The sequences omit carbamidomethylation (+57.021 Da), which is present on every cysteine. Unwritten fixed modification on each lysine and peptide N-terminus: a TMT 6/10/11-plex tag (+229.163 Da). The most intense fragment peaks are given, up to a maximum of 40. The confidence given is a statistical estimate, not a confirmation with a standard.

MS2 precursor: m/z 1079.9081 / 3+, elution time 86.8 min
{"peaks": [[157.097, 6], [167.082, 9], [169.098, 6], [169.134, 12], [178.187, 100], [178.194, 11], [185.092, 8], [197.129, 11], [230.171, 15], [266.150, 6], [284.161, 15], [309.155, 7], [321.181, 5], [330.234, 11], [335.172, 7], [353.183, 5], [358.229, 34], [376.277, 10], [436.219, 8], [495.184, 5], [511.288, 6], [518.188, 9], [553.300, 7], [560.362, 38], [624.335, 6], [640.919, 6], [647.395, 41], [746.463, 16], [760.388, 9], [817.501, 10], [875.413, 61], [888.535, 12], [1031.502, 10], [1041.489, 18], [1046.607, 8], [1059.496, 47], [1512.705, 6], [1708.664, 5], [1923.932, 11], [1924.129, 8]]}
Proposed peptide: QPSW(diox)DPSPVSSTVPAPSPLSAAAVSPSK, 40%
Fragment assignments:
m/z 875.413: b5
m/z 1059.496: b7
m/z 647.395: y4
m/z 560.362: y3
m/z 358.229: b1
m/z 1041.489: b7-H2O
m/z 746.463: y5
m/z 284.161: internal SPV
m/z 230.171: tag ion
m/z 888.535: y7
m/z 169.134: internal PV-CO
m/z 330.234: a1
m/z 197.129: internal PV
m/z 817.501: y6
m/z 1031.502: a7
m/z 376.277: y1
m/z 518.188: internal PSW(diox)D
m/z 760.388: b4
m/z 167.082: internal PS-H2O
m/z 185.092: internal PS
m/z 1046.607: y9
m/z 553.300: internal PSPLSA
m/z 157.097: internal PS-CO
m/z 511.288: internal PLSAAA
m/z 169.098: internal PA
m/z 266.150: internal PAP
m/z 353.183: internal PAPS

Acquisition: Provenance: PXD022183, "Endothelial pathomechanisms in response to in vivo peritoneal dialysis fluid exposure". Organism(s): Homo sapiens. The study examines how exposure to conventional glucose-based peritoneal dialysis fluid changes the proteome of peritoneal vascular endothelium. Omental arterioles were micro-dissected from biopsies of children on peritoneal dialysis and of age-matched controls with normal renal function, then compared by TMT multiplexed proteomics; a parallel in vitro endothelial cell model tested dialysis fluid with and without alanyl-glutamine. The peptides come from proteins digested with trypsin. Measured on Q Exactive (HCD).